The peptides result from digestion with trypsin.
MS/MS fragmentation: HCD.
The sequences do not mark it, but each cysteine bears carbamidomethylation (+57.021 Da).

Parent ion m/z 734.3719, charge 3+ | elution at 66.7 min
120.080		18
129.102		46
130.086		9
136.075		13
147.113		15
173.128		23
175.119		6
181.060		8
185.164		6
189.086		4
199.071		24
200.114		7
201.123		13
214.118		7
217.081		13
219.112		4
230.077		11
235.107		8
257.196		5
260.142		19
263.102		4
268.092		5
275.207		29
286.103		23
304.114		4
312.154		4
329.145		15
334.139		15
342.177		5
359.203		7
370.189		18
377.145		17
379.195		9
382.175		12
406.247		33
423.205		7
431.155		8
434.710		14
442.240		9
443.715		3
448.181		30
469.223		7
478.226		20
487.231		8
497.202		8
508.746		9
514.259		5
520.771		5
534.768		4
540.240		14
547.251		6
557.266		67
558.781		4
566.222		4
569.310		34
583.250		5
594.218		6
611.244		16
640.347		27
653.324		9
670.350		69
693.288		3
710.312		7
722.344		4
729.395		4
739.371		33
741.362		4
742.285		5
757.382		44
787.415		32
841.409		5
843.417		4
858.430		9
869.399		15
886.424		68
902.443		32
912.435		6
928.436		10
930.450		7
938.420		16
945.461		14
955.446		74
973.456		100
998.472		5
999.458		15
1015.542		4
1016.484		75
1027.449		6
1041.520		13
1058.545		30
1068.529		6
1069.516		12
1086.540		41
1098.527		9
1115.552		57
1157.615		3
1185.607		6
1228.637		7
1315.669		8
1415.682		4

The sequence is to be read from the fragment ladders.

For the precursor at m/z 734.3719 in charge state 3+, the neutral mass is 2200.094 Da.

y ladder from the C-terminus, baseline water + proton = 19.018:
y1 147.113: +128.095 = K
y2 275.207: +128.094 = K
y3 406.247: +131.040 = M
y4 569.310: +163.063 = Y
y5 640.347: +71.037 = A
y6 787.415: +147.068 = F
y7 902.443: +115.028 = D
y8 1016.484: +114.041 = N
y9 1115.552: +99.068 = V
y10 1228.637: +113.085 = L/I
y11 1315.669: +87.032 = S
What is left from the last y ion to MH+: 885.43 = an open gap

b series from the N-terminal end, starting value H+ (1.007):
b? 200.114: +199.107 = a gap that may be A + Q (this step gives no order)
b? 442.240: +242.126 = a gap that may be E + L/I, or K + N (this step gives no order)
b? 557.266: +115.026 = D
b? 670.350: +113.084 = L/I
b? 757.382: +87.032 = S
b? 886.424: +129.042 = E
b? 973.456: +87.032 = S
b? 1086.540: +113.084 = L/I
b? 1185.607: +99.067 = V

Result: [gap 199.107][gap 242.126]DLSESLVNDFAYMKK, incomplete where a mass is shown. L = Leu or Ile.

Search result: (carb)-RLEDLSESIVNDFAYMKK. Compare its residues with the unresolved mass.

(carb)-R weighs 199.107, for the gap of 199.107.
LE weighs 242.127, for the gap of 242.126.
Its calculated mass is 2200.083 Da, and the precursor gives 2200.094.

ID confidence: very high, 99%
Peak identities: imm. F (120.08) | y1-H2O (129.10) | y1-NH3 (130.09) | imm. Y (136.08) | y1 (147.11) | int(LS-CO) (173.13) | int(SE-CO) (189.09) | int(SE-H2O) (199.07) | b1 (200.11) | int(LS) (201.12) | int(VN) (214.12) | int(SE) (217.08) | int(FA) (219.11) | int(ND) (230.08) | int(AY) (235.11) | y2-H2O (257.20) | int(MK) (260.14) | int(DF) (263.10) | y2 (275.21) | int(SES-H2O) (286.10) | int(SES) (304.11) | int(VND) (329.15) | int(DFA) (334.14) | b6-H2O^2 (370.19) | int(NDF) (377.15) | b6^2 (379.20) | int(FAY) (382.18) | y3 (406.25) | int(YMK) (423.21) | b7-H2O^2 (434.71) | b3 (442.24) | b7^2 (443.72) | int(NDFA) (448.18) | b8-H2O^2 (478.23) | b8^2 (487.23) | int(DFAY) (497.20) | y8^2 (508.75) | b9-H2O^2 (534.77) | b4-NH3 (540.24) | b4 (557.27) | y4 (569.31) | y5 (640.35) | b5-NH3 (653.32) | b5 (670.35) | b6-H2O (739.37) | b6 (757.38) | y6 (787.42) | a7 (858.43) | b7-NH3 (869.40) | b7 (886.42) | y7 (902.44) | a8 (945.46) | b8-H2O (955.45) | b8 (973.46) | y8-H2O (998.47) | y8-NH3 (999.46) | y8 (1016.48) | a9 (1058.55) | b9-H2O (1068.53) | b9-NH3 (1069.52) | b9 (1086.54) | y9-NH3 (1098.53) | y9 (1115.55) | a10 (1157.62) | b10 (1185.61) | y10 (1228.64) | y11 (1315.67)